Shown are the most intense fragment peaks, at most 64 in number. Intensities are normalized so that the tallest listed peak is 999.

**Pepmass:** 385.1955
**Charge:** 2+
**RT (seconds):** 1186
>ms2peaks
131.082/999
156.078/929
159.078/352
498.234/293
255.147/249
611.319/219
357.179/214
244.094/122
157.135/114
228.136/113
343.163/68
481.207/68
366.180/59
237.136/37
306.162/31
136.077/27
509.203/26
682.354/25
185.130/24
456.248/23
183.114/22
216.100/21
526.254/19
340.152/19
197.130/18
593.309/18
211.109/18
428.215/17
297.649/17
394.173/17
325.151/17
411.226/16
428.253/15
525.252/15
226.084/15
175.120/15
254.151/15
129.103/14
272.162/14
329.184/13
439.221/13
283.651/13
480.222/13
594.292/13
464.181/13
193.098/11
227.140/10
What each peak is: [(156.078, "y1 +H"), (255.147, "y2 +V"), (498.234, "y4 +NE"), (611.319, "y5 +L"), (306.162, "y5^2"), (682.354, "y6 +A"), (159.078, "b2 +SA"), (272.162, "b3 +L"), (237.136, "y2-18"), (366.180, "y3-18"), (480.222, "y4-18"), (481.207, "y4-17"), (593.309, "y5-18"), (594.292, "y5-17"), (297.649, "y5-17^2"), (254.151, "b3-18"), (131.082, "a2"), (157.135, "internal-AL-28"), (185.130, "internal-AL"), (216.100, "internal-NE-28"), (226.084, "internal-NE-18"), (228.136, "internal-LN"), (244.094, "internal-NE"), (325.151, "internal-NEV-18"), (343.163, "internal-NEV"), (357.179, "internal-LNE"), (428.215, "internal-ALNE"), (456.248, "internal-LNEV")]
Suggested sequence: SALNEVH
Match confidence: 98%
Molecular formula: C32H52N10O12; Calculated monoisotopic mass: 768.3766 Da; Explained intensity: 93%; Backbone bonds with an ion: 5 of 6; Measured neutral mass: 768.376 Da; Termini: one end was not made by the enzyme; Residues whose order the peaks leave open: N4-E5

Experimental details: Digestion was done with trypsin. Spectra were recorded on Orbitrap Exploris 480 using HCD fragmentation.